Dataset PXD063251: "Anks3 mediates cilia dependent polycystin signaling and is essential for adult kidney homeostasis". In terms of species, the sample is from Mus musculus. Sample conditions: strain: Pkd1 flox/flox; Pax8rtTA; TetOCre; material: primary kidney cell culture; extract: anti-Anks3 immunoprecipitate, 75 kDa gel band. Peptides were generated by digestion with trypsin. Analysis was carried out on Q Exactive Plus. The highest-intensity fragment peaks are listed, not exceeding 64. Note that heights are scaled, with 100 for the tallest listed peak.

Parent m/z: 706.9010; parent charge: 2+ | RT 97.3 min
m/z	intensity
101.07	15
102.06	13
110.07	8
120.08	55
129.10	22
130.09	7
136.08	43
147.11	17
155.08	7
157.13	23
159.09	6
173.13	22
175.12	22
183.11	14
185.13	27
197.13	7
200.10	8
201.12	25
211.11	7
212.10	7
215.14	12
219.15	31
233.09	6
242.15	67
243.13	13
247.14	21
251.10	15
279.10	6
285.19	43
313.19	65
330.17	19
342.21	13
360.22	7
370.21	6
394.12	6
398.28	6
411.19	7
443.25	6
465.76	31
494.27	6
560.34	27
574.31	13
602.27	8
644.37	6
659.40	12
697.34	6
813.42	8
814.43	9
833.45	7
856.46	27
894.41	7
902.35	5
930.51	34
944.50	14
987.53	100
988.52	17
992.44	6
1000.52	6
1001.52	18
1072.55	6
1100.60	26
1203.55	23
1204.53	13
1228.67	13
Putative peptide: IAGAIGPC[+71.0371]VSLNVK (confidence 90%)
Formula: C62H109N17O18S
Theoretical neutral mass: 1411.7857 Da
Precursor error: +1.2 ppm
Bond coverage: 10 of 13
From protein: Protein transport protein Sec23B (Sec23b, Q9D662)
Protein positions: 418-431
Explained peaks:
129.10 → y1-H2O
130.09 → y1-NH3
147.11 → y1
155.08 → internal GP
157.13 → a2
173.13 → internal SL-CO
183.11 → internal SL-H2O
185.13 → b2
200.10 → internal AGA
201.12 → internal SL
242.15 → b3
285.19 → a4
313.19 → b4
342.21 → y3-H2O
360.22 → y3
465.76 → y8++
494.27 → y9++
560.34 → y5
659.40 → y6
833.45 → y7
930.51 → y8
987.53 → y9
1100.60 → y10
1228.67 → y12